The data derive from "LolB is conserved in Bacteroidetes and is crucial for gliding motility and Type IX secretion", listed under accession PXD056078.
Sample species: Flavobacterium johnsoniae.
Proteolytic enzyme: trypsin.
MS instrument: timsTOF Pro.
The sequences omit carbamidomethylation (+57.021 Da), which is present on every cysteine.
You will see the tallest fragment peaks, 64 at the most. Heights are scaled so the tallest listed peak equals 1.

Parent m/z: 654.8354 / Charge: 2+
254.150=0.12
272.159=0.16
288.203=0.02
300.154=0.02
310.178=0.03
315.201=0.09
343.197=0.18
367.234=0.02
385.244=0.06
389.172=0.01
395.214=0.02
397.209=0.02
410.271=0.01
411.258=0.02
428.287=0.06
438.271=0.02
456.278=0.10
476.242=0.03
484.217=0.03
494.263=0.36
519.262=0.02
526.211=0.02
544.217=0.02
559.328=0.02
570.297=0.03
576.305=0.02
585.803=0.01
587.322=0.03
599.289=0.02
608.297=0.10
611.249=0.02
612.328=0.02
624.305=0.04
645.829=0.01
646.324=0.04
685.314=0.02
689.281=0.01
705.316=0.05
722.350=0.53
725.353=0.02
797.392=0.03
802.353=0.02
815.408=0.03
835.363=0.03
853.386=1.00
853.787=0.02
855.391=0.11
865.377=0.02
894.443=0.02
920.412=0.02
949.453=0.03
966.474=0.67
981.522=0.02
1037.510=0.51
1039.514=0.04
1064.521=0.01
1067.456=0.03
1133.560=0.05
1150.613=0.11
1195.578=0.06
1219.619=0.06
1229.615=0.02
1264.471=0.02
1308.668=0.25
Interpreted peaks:
310.178,y2
397.209,y3
494.263,y4
608.297,y5
722.350,y6
853.386,y7
966.474,y8
1037.510,y9
519.262,y9 2+
1150.613,y10
272.159,b3
343.197,b4
456.278,b5
587.322,b6
815.408,b8
476.242,y4-H2O
705.316,y6-NH3
835.363,y7-H2O
949.453,y8-NH3
1133.560,y10-NH3
1219.619,y11-H2O
254.150,b3-H2O
438.271,b5-H2O
797.392,b8-H2O
894.443,b9-H2O
315.201,a4
428.287,a5
559.328,a6
645.829,prec-H2O 2+
646.324,prec-NH3 2+
1308.668,prec
385.244,int. SLAI
Assignment: ASLAIMNNPSYK
Assignment confidence: secure, 99%
Modified residues: none; Elemental formula: C57H93N15O18S; Share of listed intensity explained: 86%; Bonds covered: 9 of 11; Specificity: one end was not made by the enzyme